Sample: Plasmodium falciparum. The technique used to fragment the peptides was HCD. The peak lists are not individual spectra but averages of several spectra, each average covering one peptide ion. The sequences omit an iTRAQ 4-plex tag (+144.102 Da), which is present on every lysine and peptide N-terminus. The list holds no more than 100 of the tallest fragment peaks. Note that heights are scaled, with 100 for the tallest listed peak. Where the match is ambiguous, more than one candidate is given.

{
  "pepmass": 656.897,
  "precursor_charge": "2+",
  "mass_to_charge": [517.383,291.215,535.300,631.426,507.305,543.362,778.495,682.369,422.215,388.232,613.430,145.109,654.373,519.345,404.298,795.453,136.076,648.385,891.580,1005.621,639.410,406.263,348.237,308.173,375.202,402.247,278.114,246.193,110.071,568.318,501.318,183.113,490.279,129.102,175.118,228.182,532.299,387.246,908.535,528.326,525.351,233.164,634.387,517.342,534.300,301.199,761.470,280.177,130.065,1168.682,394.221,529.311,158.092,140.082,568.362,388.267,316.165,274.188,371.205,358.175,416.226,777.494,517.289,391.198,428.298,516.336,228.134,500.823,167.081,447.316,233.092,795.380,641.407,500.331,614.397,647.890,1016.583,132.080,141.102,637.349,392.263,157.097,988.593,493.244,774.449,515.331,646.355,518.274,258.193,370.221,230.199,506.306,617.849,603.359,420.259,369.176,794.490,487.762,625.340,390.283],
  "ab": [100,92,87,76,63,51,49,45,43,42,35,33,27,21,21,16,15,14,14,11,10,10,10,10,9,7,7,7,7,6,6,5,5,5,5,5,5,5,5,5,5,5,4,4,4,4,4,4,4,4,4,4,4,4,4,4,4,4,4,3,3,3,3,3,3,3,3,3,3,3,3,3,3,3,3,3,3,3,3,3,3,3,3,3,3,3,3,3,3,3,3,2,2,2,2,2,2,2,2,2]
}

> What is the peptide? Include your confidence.
YNLFIINK
ID confidence: 99%

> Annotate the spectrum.
136.076 Y immonium
145.109 intact tag
228.134 internal-NL
274.188 y1-NH3+
280.177 a1+
291.215 y1+
308.173 b1+
375.202 internal-NLF
387.246 y2-H2O+
388.232 y2-NH3+
394.221 a2+
422.215 b2+
500.331 y3-H2O+
501.318 y3-NH3+
507.305 a3+
517.289 b3-H2O+
518.274 b3-NH3+
535.300 b3+
614.397 y4-NH3+
631.426 y4+
647.890 precursor-H2O++
648.385 precursor-NH3++
654.373 a4+
682.369 b4+
761.470 y5-NH3+
778.495 y5+
795.453 b5+
891.580 y6+
908.535 b6+
988.593 y7-NH3+
1005.621 y7+

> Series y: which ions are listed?
y1, y4, y5, y6 and y7.

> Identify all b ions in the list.
b1, b2, b3, b4, b5 and b6.

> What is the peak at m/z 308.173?
m/z 308.173 = b1+; the first residue (Y), charge 1+.